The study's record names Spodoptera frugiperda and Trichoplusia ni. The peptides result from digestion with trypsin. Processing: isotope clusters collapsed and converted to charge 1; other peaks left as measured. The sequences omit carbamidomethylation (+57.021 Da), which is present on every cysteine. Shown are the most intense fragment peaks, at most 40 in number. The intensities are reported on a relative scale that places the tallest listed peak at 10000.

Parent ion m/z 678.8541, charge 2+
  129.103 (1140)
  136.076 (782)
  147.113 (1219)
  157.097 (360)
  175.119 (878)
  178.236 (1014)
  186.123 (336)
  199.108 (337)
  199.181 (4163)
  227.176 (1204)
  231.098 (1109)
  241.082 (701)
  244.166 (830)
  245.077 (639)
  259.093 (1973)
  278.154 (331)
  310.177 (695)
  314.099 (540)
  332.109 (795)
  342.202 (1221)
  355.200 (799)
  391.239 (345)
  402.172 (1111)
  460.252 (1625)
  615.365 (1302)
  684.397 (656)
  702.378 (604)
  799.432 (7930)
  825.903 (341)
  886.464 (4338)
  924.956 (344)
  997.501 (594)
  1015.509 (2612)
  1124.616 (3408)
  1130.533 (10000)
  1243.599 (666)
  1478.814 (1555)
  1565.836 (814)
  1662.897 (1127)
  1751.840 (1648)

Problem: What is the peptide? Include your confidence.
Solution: LLDESPLEGVER 0.99

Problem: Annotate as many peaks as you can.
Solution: 1130.533 y10 | 799.432 y7 | 886.464 y8 | 199.181 a2 | 1015.509 y9 | 460.252 y4 | 342.202 b3 | 227.176 b2 | 129.103 int(GV-CO) | 175.119 y1 | 332.109 int(DES) | 245.077 int(DE) | 702.378 y6 | 997.501 y9-H2O | 314.099 int(DES-H2O) | 157.097 int(GV)

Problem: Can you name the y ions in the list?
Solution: y1, y4, y6, y7, y8, y9 and y10.

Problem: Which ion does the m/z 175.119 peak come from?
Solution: Identity of m/z 175.119: y1 - the last residue (R), charge 1+.